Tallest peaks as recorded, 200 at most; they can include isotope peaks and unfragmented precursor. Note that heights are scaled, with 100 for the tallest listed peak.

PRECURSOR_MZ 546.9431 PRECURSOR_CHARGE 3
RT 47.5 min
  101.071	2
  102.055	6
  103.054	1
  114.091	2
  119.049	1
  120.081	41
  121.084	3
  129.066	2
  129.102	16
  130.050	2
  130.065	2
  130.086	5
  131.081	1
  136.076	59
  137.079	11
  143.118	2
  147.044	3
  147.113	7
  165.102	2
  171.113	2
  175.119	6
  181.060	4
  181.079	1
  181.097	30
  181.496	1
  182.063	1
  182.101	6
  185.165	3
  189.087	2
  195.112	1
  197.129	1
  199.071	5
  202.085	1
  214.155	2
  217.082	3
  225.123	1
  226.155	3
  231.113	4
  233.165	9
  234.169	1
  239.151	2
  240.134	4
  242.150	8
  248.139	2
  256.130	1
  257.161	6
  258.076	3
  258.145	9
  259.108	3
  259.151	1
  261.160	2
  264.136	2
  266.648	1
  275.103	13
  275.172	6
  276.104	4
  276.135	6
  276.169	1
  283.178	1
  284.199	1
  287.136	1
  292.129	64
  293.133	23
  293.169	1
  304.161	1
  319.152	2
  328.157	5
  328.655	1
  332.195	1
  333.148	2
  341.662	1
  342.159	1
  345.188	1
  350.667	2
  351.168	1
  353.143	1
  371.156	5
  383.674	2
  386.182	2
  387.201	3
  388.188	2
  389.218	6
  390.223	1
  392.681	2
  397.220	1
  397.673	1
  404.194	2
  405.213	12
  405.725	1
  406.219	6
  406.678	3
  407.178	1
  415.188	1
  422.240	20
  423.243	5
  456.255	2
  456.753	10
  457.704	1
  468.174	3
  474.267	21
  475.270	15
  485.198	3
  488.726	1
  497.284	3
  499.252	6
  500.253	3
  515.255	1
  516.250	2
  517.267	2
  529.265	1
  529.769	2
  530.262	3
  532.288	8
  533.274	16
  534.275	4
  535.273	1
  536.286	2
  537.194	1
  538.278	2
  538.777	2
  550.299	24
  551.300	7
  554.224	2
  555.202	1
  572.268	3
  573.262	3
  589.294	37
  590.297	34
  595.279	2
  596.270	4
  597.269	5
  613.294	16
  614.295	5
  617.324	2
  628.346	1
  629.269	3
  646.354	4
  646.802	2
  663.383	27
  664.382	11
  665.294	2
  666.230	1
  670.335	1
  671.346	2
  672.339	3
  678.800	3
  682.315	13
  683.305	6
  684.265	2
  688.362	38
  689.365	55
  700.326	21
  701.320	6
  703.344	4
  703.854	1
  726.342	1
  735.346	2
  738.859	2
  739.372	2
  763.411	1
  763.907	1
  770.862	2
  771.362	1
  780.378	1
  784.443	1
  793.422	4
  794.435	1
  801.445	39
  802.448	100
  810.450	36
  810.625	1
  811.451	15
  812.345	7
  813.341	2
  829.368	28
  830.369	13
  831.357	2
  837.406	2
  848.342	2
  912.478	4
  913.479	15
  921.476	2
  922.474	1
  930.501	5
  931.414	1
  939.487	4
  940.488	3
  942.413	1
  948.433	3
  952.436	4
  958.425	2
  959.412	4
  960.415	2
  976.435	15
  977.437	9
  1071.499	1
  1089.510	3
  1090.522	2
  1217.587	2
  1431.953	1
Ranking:
#1 KPGTDNSEFLQFQK - near certain
Theoretical neutral mass: 1637.8049 Da
Explained intensity: 38%
Bond coverage: 11 of 13
Measured neutral mass: 1637.807 Da
Order not shown by the fragments: K1-P2, T4-D5
Fragment ions: Imm-F (120.081); y6 (810.450); b8 (829.368); y5 (663.383); y4 (550.299); b7 (700.326); y3 (422.240); y4-NH3 (533.274); y1-H2O (129.102); b6 (613.294); y6 13C (811.451); b9 (976.435); b8 13C (830.369); b7-H2O (682.315); y3-NH3 (405.213); y5 13C (664.382); y2-NH3 (258.145); b9 13C (977.437); y4-H2O (532.288); y1 (147.113); b8-NH3 (812.345); y4 13C (551.300); b5 (499.252); FLQ internal (389.218); y2-H2O (257.161); b7-NH3 (683.305); Imm-E (102.055); y2 (275.172); y3-NH3 13C (406.219); y1-NH3 (130.086); PGTD internal (371.156); b6 13C (614.295); y3 13C (423.243); y7 (939.487); b9-NH3 (959.412); y4-NH3 13C (534.275); y6-NH3 (793.422); b6-NH3 (596.270); y5-NH3 (646.354); b2 (226.155); PGTDN internal (485.198); b8-NH3++ (406.678); b5 13C (500.253); y7 13C (940.488); Imm-F 13C (121.084); QFQ internal (404.194); y7-H2O (921.476); b9-H2O (958.425); b6-H2O (595.279); b7++ (350.667); FLQF internal (536.286); Imm-Q (101.071); b9-NH3 13C (960.415); b11 (1217.587); b7++ 13C (351.168); b8++ (415.188); PGT internal (256.130); b7-H2O++ (341.662); FLQ internal 13C (390.223); y4-NH3 13C2 (535.273); y7-H2O 13C (922.474); b9++ (488.726); b8-NH3++ 13C (407.178); y5++ (332.195); y6++ (405.725); b3 (283.178); y2-NH3 13C (259.151)

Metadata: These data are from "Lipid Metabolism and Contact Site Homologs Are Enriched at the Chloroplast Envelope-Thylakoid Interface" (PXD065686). Organism: Lathyrus oleraceus. The study asks how lipids move from the chloroplast envelope to the thylakoid membrane, testing for direct membrane contacts. Pea chloroplast membranes were split into inner envelope and thylakoid fractions and then separated on continuous sucrose gradients. Serial gradient fractions were profiled by proteomics to find proteins enriched in an intermediate-density membrane population. Pea chloroplasts were lysed, and membranes were separated on discontinuous then continuous sucrose gradients. Fractions were TCA-precipitated, gel-loaded and digested in-gel with trypsin. Peptides were run by nano-LC-MS/MS on a CSH C18 column with an Orbitrap Eclipse and searched with Mascot. Sample details: material: chloroplast membrane fraction; extract: sucrose gradient membrane fraction, in-gel tryptic digest. Digestion was done with trypsin. For these measurements the instrument was Orbitrap Eclipse.